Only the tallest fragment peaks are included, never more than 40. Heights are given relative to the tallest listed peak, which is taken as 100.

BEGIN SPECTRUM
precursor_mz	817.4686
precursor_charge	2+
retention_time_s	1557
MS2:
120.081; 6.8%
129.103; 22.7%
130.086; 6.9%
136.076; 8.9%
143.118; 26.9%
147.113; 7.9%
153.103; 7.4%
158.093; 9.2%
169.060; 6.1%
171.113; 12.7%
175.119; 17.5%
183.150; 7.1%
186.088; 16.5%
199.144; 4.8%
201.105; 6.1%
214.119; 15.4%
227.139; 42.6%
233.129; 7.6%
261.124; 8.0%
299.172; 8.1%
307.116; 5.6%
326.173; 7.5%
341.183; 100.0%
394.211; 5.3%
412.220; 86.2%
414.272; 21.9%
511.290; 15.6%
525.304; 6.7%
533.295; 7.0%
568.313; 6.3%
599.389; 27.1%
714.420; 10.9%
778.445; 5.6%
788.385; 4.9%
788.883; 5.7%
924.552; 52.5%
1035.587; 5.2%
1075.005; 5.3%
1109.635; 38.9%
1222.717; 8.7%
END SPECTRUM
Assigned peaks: b(3) (341.183) | b(4) (412.220) | y(9) (924.552) | b(2) (227.139) | y(11) (1109.635) | y(6) (599.389) | IG-CO internal (143.118) | y(1)-H2O (129.103) | y(4) (414.272) | NA internal (186.088) | PIDGK internal (511.290) | VN internal (214.119) | IG internal (171.113) | y(7) (714.420) | NA-CO internal (158.093) | y(12) (1222.717) | NAI internal (299.172) | y(1) (147.113) | PID internal (326.173) | y(1)-NH3 (130.086) | b(5) (525.304) | PIDGKG internal (568.313) | b(4)-H2O (394.211) | y(10)-NH3 (1035.587) | a(2) (199.144)
Likeliest peptide: [+27.9949]-VVNAIGQPIDGKGPIK, probability 85%; else another sequence or form, probability 15%
Source protein: ATP synthase subunit alpha (atpA, A0A0K2G725)
Position in protein: 107-122
Organism: Nitrospira moscoviensis

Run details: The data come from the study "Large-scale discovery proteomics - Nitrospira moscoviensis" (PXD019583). Sample organism: Nitrospira moscoviensis. Recorded for this sample: strain: M-1; genome: NZ_CP011801.1; material: cells; medium: NOB mineral salts medium with nitrite; setting: membrane bioreactor, steady state; extract: membrane protein fraction (DDM solubilised). The protease used was trypsin. Tandem mass spectra were obtained on Q Exactive.